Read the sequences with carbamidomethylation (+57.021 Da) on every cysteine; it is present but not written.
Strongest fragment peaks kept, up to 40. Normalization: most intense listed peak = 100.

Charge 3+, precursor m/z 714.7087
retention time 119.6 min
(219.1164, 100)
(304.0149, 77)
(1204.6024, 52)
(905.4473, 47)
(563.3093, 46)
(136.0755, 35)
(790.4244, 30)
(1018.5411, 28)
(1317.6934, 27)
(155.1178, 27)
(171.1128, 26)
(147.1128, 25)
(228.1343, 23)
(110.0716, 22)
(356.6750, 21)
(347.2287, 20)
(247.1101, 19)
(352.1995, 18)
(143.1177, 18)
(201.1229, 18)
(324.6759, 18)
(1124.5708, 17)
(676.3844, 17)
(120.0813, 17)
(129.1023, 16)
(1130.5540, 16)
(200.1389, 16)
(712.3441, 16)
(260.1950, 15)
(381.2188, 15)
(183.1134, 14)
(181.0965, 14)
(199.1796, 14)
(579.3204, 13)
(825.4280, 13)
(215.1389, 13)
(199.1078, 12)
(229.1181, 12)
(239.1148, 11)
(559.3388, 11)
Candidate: M(ox)VNITHLLGEIDNLSESLK
Est. probability: 0.99
PTMs: oxidation on M1 | Monoisotopic mass: 2141.1038 Da | Share of listed intensity explained: 74% | Bond coverage: 12 of 18 | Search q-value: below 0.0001 | From protein: Phosphoribosylformylglycinamidine synthase subunit PurL (purL, A0ABN0BDH4) | Protein positions: 1-19
Labelled peaks: 147.1128 y1, 260.1950 y2, 347.2287 y3, 563.3093 y5, 676.3844 y6, 790.4244 y7, 905.4473 y8, 1018.5411 y9, 1204.6024 y11, 1317.6934 y12, 247.1101 b2, 712.3441 b6, 356.6750 b6 2+, 825.4280 b7, 1124.5708 b10, 129.1023 y1-H2O, 1130.5540 y10-NH3, 183.1134 b2-CH4SO, 219.1164 a2, 143.1177 internal-LG-CO, 171.1128 internal-LG, 200.1389 internal-NI-CO, 201.1229 internal-LS, 215.1389 internal-IT, 228.1343 internal-NI, 229.1181 internal-ID, 239.1148 internal-TH, 352.1995 internal-ITH, 110.0716 immonium H

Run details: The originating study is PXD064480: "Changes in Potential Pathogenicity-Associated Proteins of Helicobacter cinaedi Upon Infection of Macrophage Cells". The origin of the sample is Helicobacter cinaedi CCUG 18818 = ATCC BAA-847. Sample details: strain: ATCC BAA-847. Digestion: trypsin. Run on Q Exactive HF.